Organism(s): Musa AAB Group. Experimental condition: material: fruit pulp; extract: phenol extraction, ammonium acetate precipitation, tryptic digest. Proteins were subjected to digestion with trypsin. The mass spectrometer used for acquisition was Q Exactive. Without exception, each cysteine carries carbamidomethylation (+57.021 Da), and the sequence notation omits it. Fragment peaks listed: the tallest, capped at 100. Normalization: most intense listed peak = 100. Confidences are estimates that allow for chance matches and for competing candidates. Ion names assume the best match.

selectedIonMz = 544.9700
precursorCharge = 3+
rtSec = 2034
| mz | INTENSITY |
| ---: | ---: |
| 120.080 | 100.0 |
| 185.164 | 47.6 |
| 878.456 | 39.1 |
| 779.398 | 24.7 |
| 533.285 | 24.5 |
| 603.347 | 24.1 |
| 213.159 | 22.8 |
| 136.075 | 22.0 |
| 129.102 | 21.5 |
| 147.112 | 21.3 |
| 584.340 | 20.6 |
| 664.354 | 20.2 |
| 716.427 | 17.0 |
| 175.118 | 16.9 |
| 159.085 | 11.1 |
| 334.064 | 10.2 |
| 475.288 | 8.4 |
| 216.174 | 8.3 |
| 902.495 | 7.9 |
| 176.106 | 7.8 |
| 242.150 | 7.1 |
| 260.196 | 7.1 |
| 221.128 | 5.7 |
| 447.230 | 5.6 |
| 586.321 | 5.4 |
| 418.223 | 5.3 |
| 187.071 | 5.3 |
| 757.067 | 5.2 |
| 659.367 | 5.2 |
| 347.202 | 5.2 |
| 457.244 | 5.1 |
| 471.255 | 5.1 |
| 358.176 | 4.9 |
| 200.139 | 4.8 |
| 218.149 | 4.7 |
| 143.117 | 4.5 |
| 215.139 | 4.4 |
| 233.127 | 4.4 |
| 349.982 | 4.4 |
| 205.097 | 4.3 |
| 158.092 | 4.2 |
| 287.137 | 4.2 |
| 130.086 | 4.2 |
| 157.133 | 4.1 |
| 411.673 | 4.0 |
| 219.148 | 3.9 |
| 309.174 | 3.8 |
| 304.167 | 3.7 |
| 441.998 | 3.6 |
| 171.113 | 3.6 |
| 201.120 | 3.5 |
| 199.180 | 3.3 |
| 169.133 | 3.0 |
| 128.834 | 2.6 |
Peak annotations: y1 (147.112); y2 (260.196); y4 (475.288); y5 (603.347); y6 (716.427); y8 (902.495); b3 (358.176); b4 (471.255); b5 (584.340); y1-H2O (129.102); y1-NH3 (130.086); y5-NH3 (586.321); IQSQ internal (457.244); imm. F (120.080)
Call: KNDLIFGEIQSQIK (prob. 0.65); alternatively KNDIIFGEIQSQIK (prob. 0.30)
Leucine and isoleucine cannot be told apart here.